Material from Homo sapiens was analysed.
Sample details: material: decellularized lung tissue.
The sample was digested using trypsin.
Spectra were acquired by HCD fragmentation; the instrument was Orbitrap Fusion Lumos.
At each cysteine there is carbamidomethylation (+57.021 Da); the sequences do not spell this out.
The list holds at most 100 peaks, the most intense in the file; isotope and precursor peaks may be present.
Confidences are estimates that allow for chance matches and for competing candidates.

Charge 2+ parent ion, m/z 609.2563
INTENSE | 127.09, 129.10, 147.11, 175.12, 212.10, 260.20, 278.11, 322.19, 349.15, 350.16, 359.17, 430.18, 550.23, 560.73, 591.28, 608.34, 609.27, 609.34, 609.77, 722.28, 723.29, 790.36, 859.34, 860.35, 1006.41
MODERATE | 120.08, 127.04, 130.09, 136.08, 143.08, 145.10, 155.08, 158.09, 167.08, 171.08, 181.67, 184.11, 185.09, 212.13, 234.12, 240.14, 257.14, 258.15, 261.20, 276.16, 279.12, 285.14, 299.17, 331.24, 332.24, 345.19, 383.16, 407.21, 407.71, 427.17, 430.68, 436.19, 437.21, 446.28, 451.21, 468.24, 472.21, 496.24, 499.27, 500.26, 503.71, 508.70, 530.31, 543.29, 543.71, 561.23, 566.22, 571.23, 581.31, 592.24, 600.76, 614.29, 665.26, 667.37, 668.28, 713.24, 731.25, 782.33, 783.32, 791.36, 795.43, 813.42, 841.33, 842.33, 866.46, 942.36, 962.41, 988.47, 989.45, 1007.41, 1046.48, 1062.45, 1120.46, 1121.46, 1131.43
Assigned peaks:
ion	m/z
y1 +K	147.11
y2 +E	276.16
y3 +C	436.19
y4 +N	550.23
y5 +D	665.26
y6 +G	722.28
y7 +H	859.34
y7++	430.18
y8 +F	1006.41
y8++	503.71
y9 +N	1120.46
y9++	560.73
b2 +PN	212.10
b3 +F	359.17
b4 +H	496.24
b6 +GD	668.28
b7 +N	782.33
b8 +C	942.36
y1-H2O	129.10
y1-NH3	130.09
y2-H2O	258.15
y7-H2O	841.33
y7-NH3	842.33
b7-NH3++	383.16
a2	184.11
a4	468.24
int. FH-CO	257.14
int. FH	285.14
imm F	120.08
y7++ M+1	430.68
y9++ M+1	561.23
y6 M+1	723.29
y7 M+1	860.35
y8 M+1	1007.41
y9 M+1	1121.46
Call: PNFHGDNCEK
Confidence in the match: confident
Other contenders: nothing close
PTMs: only the fixed ones
Precursor error: +4.0 ppm
Explained intensity: 43%
Bond coverage: 9 of 9
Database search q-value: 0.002
Source protein: Laminin subunit alpha-3 (LAMA3, Q16787)
Residues: 447-456
Measured neutral mass: 1216.498 Da
Stretches of unproven order: none